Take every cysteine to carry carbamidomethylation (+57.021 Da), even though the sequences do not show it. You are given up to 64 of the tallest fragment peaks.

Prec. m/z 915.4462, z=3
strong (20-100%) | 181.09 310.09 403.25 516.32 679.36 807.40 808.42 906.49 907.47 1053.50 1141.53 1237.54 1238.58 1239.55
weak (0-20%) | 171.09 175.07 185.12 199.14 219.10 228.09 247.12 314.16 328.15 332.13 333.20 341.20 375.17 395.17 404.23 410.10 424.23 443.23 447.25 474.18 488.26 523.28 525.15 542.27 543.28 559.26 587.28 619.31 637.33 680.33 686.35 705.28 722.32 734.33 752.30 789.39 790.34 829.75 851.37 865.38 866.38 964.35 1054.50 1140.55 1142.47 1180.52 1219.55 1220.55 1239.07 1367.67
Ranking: {"IGGIM[+15.9949]VYDVSEPTEPSFVQYINNR": "99%"}
PTMs: oxidation on M5
Formula: C122H186N30O40S
Intensity explained: 62%
Cleavages seen: 18 of 23
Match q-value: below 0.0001
From protein: Hemolysin-type calcium-binding region (Tery_3467, Q10YW6)
Position in protein: 862-885
Organism: Trichodesmium erythraeum
Residues the ladder does not order: I1-G2, Y7-D8, S10-E11, T13-E14
Marked peaks: {"171.09": "b_2+", "175.07": "y_1+", "228.09": "b_3+", "341.20": "b_4+", "395.17": "y_6-H2O++", "403.25": "y_3+", "404.23": "y_3+ isotope", "488.26": "b_5+", "516.32": "y_4+", "587.28": "b_6+", "619.31": "y_10++", "679.36": "y_5+", "680.33": "y_5+ isotope", "734.33": "y_12++", "789.39": "y_6-H2O+", "790.34": "y_6-NH3+", "807.40": "y_6+", "808.42": "y_6+ isotope", "865.38": "b_8+", "906.49": "y_7+", "907.47": "y_7+ isotope", "964.35": "b_9+", "1053.50": "y_8+", "1054.50": "y_8+ isotope", "1140.55": "y_9+", "1180.52": "b_11+", "1219.55": "b_22-H2O++ or y_10-H2O+", "1237.54": "y_10+", "1238.58": "y_10+ isotope"}

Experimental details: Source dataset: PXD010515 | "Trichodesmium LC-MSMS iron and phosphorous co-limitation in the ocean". Sample from Trichodesmium erythraeum IMS101. Recorded for this sample: strain: IMS101. The sample was digested using trypsin. The mass spectrometer was Orbitrap Fusion. Fragment masses are of low resolution, good to about 0.5 m/z.